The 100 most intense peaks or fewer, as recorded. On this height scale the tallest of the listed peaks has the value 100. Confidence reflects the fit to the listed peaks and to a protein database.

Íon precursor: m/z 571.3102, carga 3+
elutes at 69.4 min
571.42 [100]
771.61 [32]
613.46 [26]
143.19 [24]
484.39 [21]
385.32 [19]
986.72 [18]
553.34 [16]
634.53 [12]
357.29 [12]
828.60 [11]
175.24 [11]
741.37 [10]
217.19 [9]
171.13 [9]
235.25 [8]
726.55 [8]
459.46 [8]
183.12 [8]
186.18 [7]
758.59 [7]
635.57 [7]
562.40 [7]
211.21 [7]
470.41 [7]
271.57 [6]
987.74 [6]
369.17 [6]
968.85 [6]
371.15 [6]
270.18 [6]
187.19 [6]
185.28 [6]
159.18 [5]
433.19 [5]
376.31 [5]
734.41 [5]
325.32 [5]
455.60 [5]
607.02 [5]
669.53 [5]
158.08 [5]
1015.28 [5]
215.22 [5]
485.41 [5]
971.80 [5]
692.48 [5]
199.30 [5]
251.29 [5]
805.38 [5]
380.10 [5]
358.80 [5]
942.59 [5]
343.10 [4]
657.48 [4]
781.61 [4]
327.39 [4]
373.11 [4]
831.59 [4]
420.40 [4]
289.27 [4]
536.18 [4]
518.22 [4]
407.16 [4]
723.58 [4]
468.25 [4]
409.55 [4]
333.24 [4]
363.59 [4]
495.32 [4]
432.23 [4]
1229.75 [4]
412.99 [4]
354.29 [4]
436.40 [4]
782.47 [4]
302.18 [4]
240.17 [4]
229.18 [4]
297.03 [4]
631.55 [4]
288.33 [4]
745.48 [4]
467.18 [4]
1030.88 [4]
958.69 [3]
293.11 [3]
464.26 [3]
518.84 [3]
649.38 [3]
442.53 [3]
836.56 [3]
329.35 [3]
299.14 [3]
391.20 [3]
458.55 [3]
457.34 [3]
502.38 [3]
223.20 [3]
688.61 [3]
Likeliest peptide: GLMARPDGSTIEVPIR
Match probability: 0.99
Modified residues: none | Formula: C73H126N22O23S | Theoretical neutral mass: 1710.9087 Da | Mass error: +0.0 ppm | Matched intensity: 24% | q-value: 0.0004
Ion assignments:
143.19 → a2
171.13 → b2
175.24 → y1
288.33 → y2
302.18 → b3
385.32 → y3
484.39 → y4
485.41 → y4 M+1
613.46 → y5
726.55 → y6
741.37 → b7
771.61 → y14(2+)

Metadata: Digestion protease: trypsin. How were the ions fragmented? By HCD. The fragment scans are low resolution (about ±0.5 m/z).